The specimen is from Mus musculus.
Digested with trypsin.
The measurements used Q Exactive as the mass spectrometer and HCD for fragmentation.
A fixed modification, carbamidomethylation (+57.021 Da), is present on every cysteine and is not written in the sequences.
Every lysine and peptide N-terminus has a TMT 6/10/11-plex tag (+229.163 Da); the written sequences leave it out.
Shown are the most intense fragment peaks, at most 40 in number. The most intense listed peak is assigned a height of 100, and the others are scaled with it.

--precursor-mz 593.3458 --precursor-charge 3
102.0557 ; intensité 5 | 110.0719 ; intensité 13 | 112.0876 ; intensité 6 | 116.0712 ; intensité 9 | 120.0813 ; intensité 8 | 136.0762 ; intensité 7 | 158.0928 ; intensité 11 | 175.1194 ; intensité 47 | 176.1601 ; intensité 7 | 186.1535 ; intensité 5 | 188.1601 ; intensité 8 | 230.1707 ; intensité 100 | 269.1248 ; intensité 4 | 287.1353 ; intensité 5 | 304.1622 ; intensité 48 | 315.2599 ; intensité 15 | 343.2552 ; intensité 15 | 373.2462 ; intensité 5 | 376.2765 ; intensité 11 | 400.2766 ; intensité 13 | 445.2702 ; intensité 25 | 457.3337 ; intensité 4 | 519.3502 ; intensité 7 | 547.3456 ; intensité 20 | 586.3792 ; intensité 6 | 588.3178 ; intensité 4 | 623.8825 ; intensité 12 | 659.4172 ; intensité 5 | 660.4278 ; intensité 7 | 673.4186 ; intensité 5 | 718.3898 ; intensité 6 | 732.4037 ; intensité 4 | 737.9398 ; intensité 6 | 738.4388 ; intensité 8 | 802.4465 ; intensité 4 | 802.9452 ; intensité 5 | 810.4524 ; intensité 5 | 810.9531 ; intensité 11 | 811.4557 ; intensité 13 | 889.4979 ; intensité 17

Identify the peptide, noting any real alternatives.
IGFLNDKVEER
How sure: firm, 99%

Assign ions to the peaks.
m/z 175.1194: y1
m/z 304.1622: y2
m/z 445.2702: y5(2+)
m/z 718.3898: y10(2+)
m/z 343.2552: b1
m/z 400.2766: b2
m/z 547.3456: b3
m/z 660.4278: b4
m/z 889.4979: b6
m/z 623.8825: b7(2+)
m/z 673.4186: b8(2+)
m/z 737.9398: b9(2+)
m/z 158.0928: y1-17
m/z 287.1353: y2-17
m/z 315.2599: a1
m/z 519.3502: a3
m/z 457.3337: int KV
m/z 586.3792: int KVE
m/z 102.0557: imm. E
m/z 112.0876: imm. R-17
m/z 120.0813: imm. F
m/z 230.1707: tag ion
m/z 738.4388: b9(2+) M+1

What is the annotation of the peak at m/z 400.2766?
What appears at m/z 400.2766 is b2, namely the first 2 residues (IG), charge 1+.

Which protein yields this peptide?
7-methylguanosine phosphate-specific 5'-nucleotidase (Nt5c3b, Q3UFY7), residues 250 to 260.